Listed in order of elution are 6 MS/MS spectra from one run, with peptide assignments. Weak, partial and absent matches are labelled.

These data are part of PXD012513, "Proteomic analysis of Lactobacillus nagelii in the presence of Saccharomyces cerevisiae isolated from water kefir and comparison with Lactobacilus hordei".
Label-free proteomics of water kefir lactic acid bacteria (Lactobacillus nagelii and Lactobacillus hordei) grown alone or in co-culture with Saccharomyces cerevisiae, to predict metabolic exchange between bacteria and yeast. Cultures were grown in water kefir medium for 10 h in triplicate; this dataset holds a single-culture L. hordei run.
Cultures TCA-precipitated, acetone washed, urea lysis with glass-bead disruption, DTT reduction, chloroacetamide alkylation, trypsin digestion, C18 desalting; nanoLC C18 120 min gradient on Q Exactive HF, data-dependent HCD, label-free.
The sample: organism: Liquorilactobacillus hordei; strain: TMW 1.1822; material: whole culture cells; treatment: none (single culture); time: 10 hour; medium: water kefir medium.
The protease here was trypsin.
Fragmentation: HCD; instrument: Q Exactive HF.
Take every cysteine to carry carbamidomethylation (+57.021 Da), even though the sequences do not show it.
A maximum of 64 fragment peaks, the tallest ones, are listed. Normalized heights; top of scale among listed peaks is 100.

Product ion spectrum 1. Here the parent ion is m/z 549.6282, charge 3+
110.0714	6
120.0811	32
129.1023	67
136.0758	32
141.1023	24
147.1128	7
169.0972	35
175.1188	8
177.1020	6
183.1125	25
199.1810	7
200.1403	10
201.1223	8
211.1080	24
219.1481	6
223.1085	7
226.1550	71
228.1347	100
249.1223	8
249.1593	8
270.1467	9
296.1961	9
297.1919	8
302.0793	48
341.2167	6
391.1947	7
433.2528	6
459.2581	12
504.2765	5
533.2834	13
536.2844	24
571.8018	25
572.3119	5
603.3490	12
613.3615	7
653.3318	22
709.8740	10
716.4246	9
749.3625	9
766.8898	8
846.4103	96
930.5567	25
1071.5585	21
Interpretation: LNLYAPKPTDFNPR with an M+1 precursor
Conf.: 0.99
Mods: none; Backbone bonds with an ion: 9 of 13; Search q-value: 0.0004
Fragment matches:
110.0714	6	unknown
120.0811	32	imm F
129.1023	67	unknown
136.0758	32	imm Y
141.1023	24	internal-AP-CO
147.1128	7	unknown
169.0972	35	internal-AP
175.1188	8	y1
177.1020	6	unknown
183.1125	25	unknown
199.1810	7	unknown
200.1403	10	a2
201.1223	8	unknown
211.1080	24	b2-NH3
219.1481	6	unknown
223.1085	7	unknown
226.1550	71	internal-PK
228.1347	100	b2
249.1223	8	unknown
249.1593	8	unknown
270.1467	9	unknown
296.1961	9	unknown
297.1919	8	internal-APK
302.0793	48	unknown
341.2167	6	b3
391.1947	7	internal-NLY
433.2528	6	unknown
459.2581	12	unknown
504.2765	5	b4
533.2834	13	y4
536.2844	24	y9++
571.8018	25	y10++
572.3119	5	unknown
603.3490	12	unknown
613.3615	7	unknown
653.3318	22	y11++
709.8740	10	y12++
716.4246	9	unknown
749.3625	9	y6
766.8898	8	y13++
846.4103	96	y7
930.5567	25	unknown
1071.5585	21	y9

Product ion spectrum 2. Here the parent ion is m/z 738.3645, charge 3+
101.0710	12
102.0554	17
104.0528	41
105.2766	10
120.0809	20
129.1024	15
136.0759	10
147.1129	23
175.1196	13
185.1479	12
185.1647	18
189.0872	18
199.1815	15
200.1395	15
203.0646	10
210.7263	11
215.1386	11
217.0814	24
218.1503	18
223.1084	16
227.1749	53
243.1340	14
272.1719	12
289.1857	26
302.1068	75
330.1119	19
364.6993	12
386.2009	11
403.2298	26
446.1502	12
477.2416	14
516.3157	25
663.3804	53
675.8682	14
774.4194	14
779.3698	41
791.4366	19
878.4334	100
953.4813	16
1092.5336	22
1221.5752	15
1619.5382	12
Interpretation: DTMPNGFVIGNLGAGNDLHAAK with an M+1 precursor
Conf.: 0.75
Not ruled out: DTMPN(+0.98)GFVIGNLGAGNDLHAAK (0.15)
The 1 Da shift has two readings: isotope or deamidation.
Fragment matches under the best match:
101.0710	12	unknown
102.0554	17	unknown
104.0528	41	imm M
105.2766	10	unknown
120.0809	20	imm F
129.1024	15	y1-H2O
136.0759	10	unknown
147.1129	23	y1
175.1196	13	unknown
185.1479	12	unknown
185.1647	18	unknown
189.0872	18	a2
199.1815	15	unknown
200.1395	15	y2-H2O
203.0646	10	unknown
210.7263	11	unknown
215.1386	11	unknown
217.0814	24	b2
218.1503	18	y2
223.1084	16	unknown
227.1749	53	unknown
243.1340	14	unknown
272.1719	12	unknown
289.1857	26	y3
302.1068	75	unknown
330.1119	19	b3-H2O
364.6993	12	unknown
386.2009	11	unknown
403.2298	26	unknown
446.1502	12	unknown
477.2416	14	y10++
516.3157	25	unknown
663.3804	53	unknown
675.8682	14	y14++
774.4194	14	unknown
779.3698	41	unknown
791.4366	19	unknown
878.4334	100	y9-H2O
953.4813	16	y10
1092.5336	22	unknown
1221.5752	15	unknown
1619.5382	12	unknown

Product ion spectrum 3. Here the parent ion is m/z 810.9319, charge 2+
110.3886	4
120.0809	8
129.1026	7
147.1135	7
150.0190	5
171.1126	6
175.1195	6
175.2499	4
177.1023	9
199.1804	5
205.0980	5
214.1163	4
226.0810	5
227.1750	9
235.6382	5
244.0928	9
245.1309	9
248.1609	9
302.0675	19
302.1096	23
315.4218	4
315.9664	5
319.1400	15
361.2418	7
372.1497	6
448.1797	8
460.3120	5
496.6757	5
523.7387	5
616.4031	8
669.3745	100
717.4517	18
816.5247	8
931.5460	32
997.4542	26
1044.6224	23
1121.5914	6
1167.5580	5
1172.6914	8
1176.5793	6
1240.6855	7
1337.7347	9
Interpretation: GFNEQLDVTGVVLTK with an M+1 precursor
Conf.: 0.99
Mods: none; Backbone bonds with an ion: 12 of 14; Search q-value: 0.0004
Fragment matches:
110.3886	4	unknown
120.0809	8	imm F
129.1026	7	y1-H2O
147.1135	7	y1
150.0190	5	unknown
171.1126	6	unknown
175.1195	6	unknown
175.2499	4	unknown
177.1023	9	a2
199.1804	5	unknown
205.0980	5	b2
214.1163	4	unknown
226.0810	5	internal-NE-H2O
227.1750	9	unknown
235.6382	5	unknown
244.0928	9	internal-NE
245.1309	9	unknown
248.1609	9	y2
302.0675	19	unknown
302.1096	23	b3-NH3
315.4218	4	unknown
315.9664	5	unknown
319.1400	15	b3
361.2418	7	y3
372.1497	6	internal-NEQ
448.1797	8	b4
460.3120	5	y4
496.6757	5	unknown
523.7387	5	unknown
616.4031	8	y6
669.3745	100	unknown
717.4517	18	y7
816.5247	8	y8
931.5460	32	y9
997.4542	26	unknown
1044.6224	23	y10
1121.5914	6	unknown
1167.5580	5	unknown
1172.6914	8	y11
1176.5793	6	unknown
1240.6855	7	unknown
1337.7347	9	unknown

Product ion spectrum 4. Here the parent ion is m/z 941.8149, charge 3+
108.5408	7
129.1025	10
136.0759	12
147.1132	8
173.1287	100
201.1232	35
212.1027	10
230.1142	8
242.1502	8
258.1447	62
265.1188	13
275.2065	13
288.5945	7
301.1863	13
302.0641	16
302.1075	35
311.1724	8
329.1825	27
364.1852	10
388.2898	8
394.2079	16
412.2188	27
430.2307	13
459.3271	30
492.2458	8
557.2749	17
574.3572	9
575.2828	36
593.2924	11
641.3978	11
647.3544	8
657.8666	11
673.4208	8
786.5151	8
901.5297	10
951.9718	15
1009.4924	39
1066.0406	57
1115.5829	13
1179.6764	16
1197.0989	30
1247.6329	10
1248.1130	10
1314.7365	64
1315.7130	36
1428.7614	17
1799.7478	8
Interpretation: SLGATYVLN(+0.98)GGQTMNPSTQDIVDAIKK with an M+1 precursor
Conf.: 0.90
Mods: deamidation on N9; Backbone bonds with an ion: 18 of 26
Fragment matches:
108.5408	7	unknown
129.1025	10	y1-H2O
136.0759	12	imm Y
147.1132	8	y1
173.1287	100	a2
201.1232	35	b2
212.1027	10	internal-NP
230.1142	8	internal-QT
242.1502	8	internal-LGA
258.1447	62	b3
265.1188	13	internal-TY
275.2065	13	y2
288.5945	7	unknown
301.1863	13	a4
302.0641	16	unknown
302.1075	35	unknown
311.1724	8	b4-H2O
329.1825	27	b4
364.1852	10	internal-TYV
388.2898	8	y3
394.2079	16	unknown
412.2188	27	b5-H2O
430.2307	13	b5
459.3271	30	y4
492.2458	8	unknown
557.2749	17	unknown
574.3572	9	y5
575.2828	36	b6-H2O
593.2924	11	b6
641.3978	11	unknown
647.3544	8	unknown
657.8666	11	y12++
673.4208	8	y6
786.5151	8	y7
901.5297	10	y8
951.9718	15	y18++
1009.4924	39	y19++
1066.0406	57	y20++
1115.5829	13	y21++
1179.6764	16	unknown
1197.0989	30	y22++
1247.6329	10	y23++
1248.1130	10	unknown
1314.7365	64	y12
1315.7130	36	unknown
1428.7614	17	y13
1799.7478	8	unknown

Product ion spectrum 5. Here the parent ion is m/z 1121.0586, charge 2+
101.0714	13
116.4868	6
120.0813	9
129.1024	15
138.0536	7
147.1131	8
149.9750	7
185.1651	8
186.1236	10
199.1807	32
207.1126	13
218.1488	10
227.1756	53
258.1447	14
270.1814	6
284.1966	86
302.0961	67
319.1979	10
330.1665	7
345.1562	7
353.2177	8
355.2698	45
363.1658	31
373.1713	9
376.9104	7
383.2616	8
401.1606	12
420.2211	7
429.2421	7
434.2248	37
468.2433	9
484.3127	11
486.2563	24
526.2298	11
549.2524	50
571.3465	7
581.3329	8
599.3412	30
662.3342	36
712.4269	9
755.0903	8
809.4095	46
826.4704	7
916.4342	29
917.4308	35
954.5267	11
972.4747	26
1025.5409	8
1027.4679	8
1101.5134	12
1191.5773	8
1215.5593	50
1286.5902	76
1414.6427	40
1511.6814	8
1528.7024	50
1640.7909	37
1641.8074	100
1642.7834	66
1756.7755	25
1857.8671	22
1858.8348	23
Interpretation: ILGVTDLNQANEYFLDDTAK with an M+1 precursor
Conf.: 0.99
Mods: none; Backbone bonds with an ion: 18 of 19; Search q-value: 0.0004
Fragment matches:
101.0714	13	imm Q
116.4868	6	unknown
120.0813	9	imm F
129.1024	15	y1-H2O
138.0536	7	unknown
147.1131	8	y1
149.9750	7	unknown
185.1651	8	unknown
186.1236	10	unknown
199.1807	32	a2
207.1126	13	unknown
218.1488	10	y2
227.1756	53	b2
258.1447	14	internal-GVT
270.1814	6	internal-LGV
284.1966	86	b3
302.0961	67	unknown
319.1979	10	y3
330.1665	7	internal-TDL
345.1562	7	unknown
353.2177	8	unknown
355.2698	45	a4
363.1658	31	unknown
373.1713	9	internal-GVTD
376.9104	7	unknown
383.2616	8	b4
401.1606	12	unknown
420.2211	7	unknown
429.2421	7	unknown
434.2248	37	y4
468.2433	9	unknown
484.3127	11	b5
486.2563	24	unknown
526.2298	11	unknown
549.2524	50	y5
571.3465	7	a6
581.3329	8	b6-H2O
599.3412	30	b6
662.3342	36	y6
712.4269	9	b7
755.0903	8	unknown
809.4095	46	y7
826.4704	7	b8
916.4342	29	unknown
917.4308	35	unknown
954.5267	11	b9
972.4747	26	y8
1025.5409	8	unknown
1027.4679	8	unknown
1101.5134	12	y9
1191.5773	8	unknown
1215.5593	50	y10
1286.5902	76	y11
1414.6427	40	y12
1511.6814	8	y13-NH3
1528.7024	50	y13
1640.7909	37	unknown
1641.8074	100	unknown
1642.7834	66	unknown
1756.7755	25	unknown
1857.8671	22	y16
1858.8348	23	unknown

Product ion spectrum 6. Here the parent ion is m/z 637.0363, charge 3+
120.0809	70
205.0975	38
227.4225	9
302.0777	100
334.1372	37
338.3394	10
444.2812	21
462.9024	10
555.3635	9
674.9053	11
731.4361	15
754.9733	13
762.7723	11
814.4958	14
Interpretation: FGEILGINHLGITVPSIK with an M+1 precursor
Conf.: 0.90
Mods: none; Backbone bonds with an ion: 6 of 17; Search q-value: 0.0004
Fragment matches:
120.0809	70	imm F
205.0975	38	b2
227.4225	9	unknown
302.0777	100	unknown
334.1372	37	b3
338.3394	10	unknown
444.2812	21	y4
462.9024	10	unknown
555.3635	9	unknown
674.9053	11	y13++
731.4361	15	y14++
754.9733	13	unknown
762.7723	11	unknown
814.4958	14	y8